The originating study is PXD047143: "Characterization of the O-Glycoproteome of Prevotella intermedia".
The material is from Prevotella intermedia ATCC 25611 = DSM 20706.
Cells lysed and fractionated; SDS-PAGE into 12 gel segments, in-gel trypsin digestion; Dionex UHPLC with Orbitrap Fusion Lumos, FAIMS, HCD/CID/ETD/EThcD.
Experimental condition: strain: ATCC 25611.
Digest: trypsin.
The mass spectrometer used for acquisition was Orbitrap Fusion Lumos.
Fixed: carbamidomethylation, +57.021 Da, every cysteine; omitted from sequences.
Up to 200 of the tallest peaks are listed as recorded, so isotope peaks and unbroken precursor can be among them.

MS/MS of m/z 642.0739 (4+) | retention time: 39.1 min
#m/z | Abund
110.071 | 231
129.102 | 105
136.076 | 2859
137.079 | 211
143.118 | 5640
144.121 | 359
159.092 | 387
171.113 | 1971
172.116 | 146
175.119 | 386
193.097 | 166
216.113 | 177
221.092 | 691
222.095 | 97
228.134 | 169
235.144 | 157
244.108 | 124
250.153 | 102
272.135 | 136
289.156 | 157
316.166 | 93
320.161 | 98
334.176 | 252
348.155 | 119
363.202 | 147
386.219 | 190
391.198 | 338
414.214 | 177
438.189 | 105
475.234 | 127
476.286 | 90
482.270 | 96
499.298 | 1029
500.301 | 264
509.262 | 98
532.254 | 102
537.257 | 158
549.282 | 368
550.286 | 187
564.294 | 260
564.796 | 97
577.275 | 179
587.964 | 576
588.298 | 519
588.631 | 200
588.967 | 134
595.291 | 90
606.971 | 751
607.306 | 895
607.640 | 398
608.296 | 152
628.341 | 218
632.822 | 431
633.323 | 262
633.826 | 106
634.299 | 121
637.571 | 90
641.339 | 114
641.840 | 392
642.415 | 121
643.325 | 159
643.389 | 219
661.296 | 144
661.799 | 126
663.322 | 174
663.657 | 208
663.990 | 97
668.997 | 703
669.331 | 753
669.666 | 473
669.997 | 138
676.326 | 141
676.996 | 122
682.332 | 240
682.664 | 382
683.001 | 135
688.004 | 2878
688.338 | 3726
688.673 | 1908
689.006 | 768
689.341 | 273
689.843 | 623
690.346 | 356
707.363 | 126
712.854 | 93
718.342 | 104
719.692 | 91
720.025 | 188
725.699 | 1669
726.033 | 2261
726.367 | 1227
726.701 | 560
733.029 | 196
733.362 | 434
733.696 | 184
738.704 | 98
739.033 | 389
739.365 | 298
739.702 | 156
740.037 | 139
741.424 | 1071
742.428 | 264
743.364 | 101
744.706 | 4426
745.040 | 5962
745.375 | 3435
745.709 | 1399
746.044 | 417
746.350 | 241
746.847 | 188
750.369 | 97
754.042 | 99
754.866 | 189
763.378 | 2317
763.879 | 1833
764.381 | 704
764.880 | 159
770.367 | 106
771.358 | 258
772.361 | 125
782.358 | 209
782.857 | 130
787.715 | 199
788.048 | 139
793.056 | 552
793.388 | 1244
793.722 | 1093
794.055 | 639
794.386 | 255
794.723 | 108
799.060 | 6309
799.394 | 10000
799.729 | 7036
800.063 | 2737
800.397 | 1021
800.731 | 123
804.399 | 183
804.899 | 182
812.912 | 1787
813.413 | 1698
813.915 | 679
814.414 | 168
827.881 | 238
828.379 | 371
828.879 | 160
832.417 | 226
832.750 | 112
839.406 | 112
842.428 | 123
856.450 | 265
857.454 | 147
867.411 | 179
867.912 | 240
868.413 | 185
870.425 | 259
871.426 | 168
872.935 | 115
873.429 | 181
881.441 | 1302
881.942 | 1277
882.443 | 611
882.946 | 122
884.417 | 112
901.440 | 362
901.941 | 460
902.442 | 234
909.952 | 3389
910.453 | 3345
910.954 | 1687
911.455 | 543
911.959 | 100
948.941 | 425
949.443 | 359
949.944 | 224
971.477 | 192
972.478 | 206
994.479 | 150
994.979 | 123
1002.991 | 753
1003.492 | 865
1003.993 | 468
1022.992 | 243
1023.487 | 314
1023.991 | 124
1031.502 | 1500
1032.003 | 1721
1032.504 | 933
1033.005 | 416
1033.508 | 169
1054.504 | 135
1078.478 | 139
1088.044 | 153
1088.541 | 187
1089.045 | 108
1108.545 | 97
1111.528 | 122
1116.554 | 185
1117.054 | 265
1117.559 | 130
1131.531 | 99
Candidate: AVYGLGWGHVFNHRDDLEPINR (confidence 99%)
Modifications: none
Formula: C116H169N35O32
Monoisotopic mass: 2564.2673 Da
Intensity explained: 85%
Bonds covered: 18 of 21
Measured neutral mass: 2564.266 Da
Order not fixed by the main ion series: A1-V2, P19-N21
Peak assignments: y20+++ isotope (799.394) | y20+++ 2nd isotope (799.729) | y20+++ (799.060) | y19+++ isotope (745.040) | a2+ (143.118) | y19+++ (744.706) | y17+++ isotope (688.338) | y19+++ 2nd isotope (745.375) | y15++ (909.952) | y15++ isotope (910.453) | y17+++ (688.004) | immonium Y (136.076) | y20+++ 3rd isotope (800.063) | y12++ (763.378) | y18+++ isotope (726.033) | b2+ (171.113) | y17+++ 2nd isotope (688.673) | y12++ isotope (763.879) | y13++ (812.912) | y17++ isotope (1032.003) | y13++ isotope (813.413) | y15++ 2nd isotope (910.954) | y18+++ (725.699) | y17++ (1031.502) | y19+++ 3rd isotope (745.709) | y14++ (881.441) | y14++ isotope (881.942) | y18+++ 2nd isotope (726.367) | y6+ (741.424) | y4+ (499.298) | y17++ 2nd isotope (1032.504) | y15+++ isotope (607.306) | y16++ isotope (1003.492) | y17+++ 3rd isotope (689.006) | y16+++ isotope (669.331) | y16++ (1002.991) | y15+++ (606.971) | y12++ 2nd isotope (764.381) | y16+++ (668.997) | int YG (221.092) | y13++ 2nd isotope (813.915) | y11++ (689.843) | y14++ 2nd isotope (882.443) | y14+++ (587.964) | y18+++ 3rd isotope (726.701) | y15++ 3rd isotope (911.455) | y14+++ isotope (588.298) | y16+++ 2nd isotope (669.666) | y16++ 2nd isotope (1003.993) | y15-NH3++ isotope (901.941) | y10++ (632.822) | y17++ 3rd isotope (1033.005) | y15+++ 2nd isotope (607.640) | immonium W (159.092) | y1+ (175.119) | y15-NH3++ (901.440) | a2+ isotope (144.121) | y11++ isotope (690.346) | b4+ (391.198) | y17-NH3++ isotope (1023.487) | y7+ (856.450) | y19++ isotope (1117.054) | y6+ isotope (742.428) | y4+ isotope (500.301) | y10++ isotope (633.323) | y9++ (564.294) | b3+ (334.176) | y17-NH3++ (1022.992) | y15-NH3++ 2nd isotope (902.442) | immonium H (110.071) | y5+ (628.341) | immonium Y isotope (137.079) | y8+ isotope (972.478) | y14+++ 2nd isotope (588.631) | y8+ (971.477) | y12-NH3++ (754.866) | y18++ isotope (1088.541) | y19++ (1116.554) | b8+ (804.399) | int GW-CO (216.113) | int GLGW (414.214) | int IN (228.134) | y13++ 3rd isotope (814.414) | int YG-CO (193.097) | y12++ 3rd isotope (764.880) | y18++ (1088.044) | y16-NH3++ (994.479) | y7+ isotope (857.454) | a4+ (363.202) | b2+ isotope (172.116) | y16+++ 3rd isotope (669.997) | y2-NH3+ (272.135) | y14+++ 3rd isotope (588.967) | y19++ 2nd isotope (1117.559) | y17-NH3++ 2nd isotope (1023.991) | int GW (244.108) | y16-NH3++ isotope (994.979) | y14++ 3rd isotope (882.946) | y14-NH3++ (872.935) | y18++ 2nd isotope (1089.045) | y10++ 2nd isotope (633.826) | int GWGH (438.189) | y4++ (250.153) | int VYG (320.161) | y9++ isotope (564.796) | int YG isotope (222.095) | y4-NH3+ (482.270) | b3-H2O+ (316.166) | p-H2O++++ (637.571)